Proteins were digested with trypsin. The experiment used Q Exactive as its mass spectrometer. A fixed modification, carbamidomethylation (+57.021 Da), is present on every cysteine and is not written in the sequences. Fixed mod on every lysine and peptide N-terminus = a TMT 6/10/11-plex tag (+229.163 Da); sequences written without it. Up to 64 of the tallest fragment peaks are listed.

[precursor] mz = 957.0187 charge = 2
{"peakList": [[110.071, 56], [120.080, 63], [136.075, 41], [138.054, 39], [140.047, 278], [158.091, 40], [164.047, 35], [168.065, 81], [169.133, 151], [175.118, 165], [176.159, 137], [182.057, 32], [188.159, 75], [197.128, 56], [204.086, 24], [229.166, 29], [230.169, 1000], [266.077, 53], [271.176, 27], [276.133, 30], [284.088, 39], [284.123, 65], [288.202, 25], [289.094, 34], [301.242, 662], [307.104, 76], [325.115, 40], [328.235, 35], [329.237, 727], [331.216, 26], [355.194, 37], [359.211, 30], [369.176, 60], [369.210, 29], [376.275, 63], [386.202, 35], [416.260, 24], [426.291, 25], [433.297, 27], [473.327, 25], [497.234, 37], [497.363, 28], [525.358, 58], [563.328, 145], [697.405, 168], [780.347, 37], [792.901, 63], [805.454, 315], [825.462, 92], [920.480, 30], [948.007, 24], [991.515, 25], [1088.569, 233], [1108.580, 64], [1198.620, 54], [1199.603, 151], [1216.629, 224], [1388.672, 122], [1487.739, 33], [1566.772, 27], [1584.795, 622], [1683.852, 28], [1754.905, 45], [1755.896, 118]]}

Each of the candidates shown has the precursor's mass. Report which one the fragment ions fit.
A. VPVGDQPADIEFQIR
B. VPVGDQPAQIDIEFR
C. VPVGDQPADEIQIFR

Answer: A

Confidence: secure, 99%
Annotated peaks:
* 175.118 = y1 +R
* 288.202 = y2 +I
* 416.260 = y3 +Q
* 563.328 = y4 +F
* 805.454 = y6 +IE
* 920.480 = y7 +D
* 991.515 = y8 +A
* 1088.569 = y9 +P
* 1216.629 = y10 +Q
* 1388.672 = y12 +GD
* 1487.739 = y13 +V
* 1584.795 = y14 +P
* 792.901 = y14^2+
* 329.237 = b1 +V
* 426.291 = b2 +P
* 525.358 = b3 +V
* 697.405 = b5 +GD
* 825.462 = b6 +Q
* 1108.580 = b9 +PAD
* 158.091 = y1-NH3
* 271.176 = y2-NH3
* 1198.620 = y10-H2O
* 1199.603 = y10-NH3
* 1566.772 = y14-H2O
* 301.242 = a1
* 497.363 = a3
* 948.007 = precursor-H2O^2+
* 169.133 = int PV-CO
* 197.128 = int PV
* 276.133 = int FQ
* 284.123 = int PAD
* 369.176 = int PVGD
* 497.234 = int PVGDQ
* 120.080 = immonium F
* 230.169 = whole tag